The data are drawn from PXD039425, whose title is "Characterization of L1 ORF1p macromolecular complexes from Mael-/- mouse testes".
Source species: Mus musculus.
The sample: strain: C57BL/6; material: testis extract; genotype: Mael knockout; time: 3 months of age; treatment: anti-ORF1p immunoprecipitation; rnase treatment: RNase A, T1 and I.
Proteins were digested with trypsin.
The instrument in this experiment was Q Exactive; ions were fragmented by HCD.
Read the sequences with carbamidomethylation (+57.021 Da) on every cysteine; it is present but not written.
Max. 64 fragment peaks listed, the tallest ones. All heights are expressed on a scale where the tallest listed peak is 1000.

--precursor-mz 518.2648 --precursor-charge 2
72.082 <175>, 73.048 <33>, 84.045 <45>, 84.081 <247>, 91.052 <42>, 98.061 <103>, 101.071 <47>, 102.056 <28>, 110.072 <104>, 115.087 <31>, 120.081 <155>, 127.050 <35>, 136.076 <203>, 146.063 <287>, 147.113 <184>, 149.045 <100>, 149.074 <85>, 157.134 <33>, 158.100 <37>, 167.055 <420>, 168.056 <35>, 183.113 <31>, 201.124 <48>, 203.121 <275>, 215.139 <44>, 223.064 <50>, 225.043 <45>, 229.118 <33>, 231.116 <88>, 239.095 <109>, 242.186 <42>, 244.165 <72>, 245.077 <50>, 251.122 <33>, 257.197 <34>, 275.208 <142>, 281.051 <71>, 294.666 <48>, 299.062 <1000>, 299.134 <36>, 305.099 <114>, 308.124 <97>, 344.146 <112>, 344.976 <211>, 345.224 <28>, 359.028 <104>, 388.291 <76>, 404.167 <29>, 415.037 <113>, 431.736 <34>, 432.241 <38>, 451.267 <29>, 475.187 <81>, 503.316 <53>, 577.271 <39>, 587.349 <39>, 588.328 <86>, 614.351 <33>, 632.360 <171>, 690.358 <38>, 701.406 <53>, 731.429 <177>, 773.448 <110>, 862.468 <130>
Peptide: (ac)-MMVEDIKK
Assignment confidence: very strong
Other contenders: none found
Formula: C44H78N10O14S2
Bonds covered: 7 of 7
Precursor neutral mass: 1034.515 Da
Residues the ladder does not order: none
Labelled peaks:
72.082 → V immonium
84.045 → E-H2O immonium
84.081 → K-NH3 immonium
102.056 → E immonium
146.063 → a1
147.113 → y1
257.197 → y2-H2O
275.208 → y2
305.099 → b2
344.146 → VED internal
388.291 → y3
404.167 → b3
431.736 → y7²⁺
475.187 → MVED internal
503.316 → y4
614.351 → y5-H2O
632.360 → y5
731.429 → y6
862.468 → y7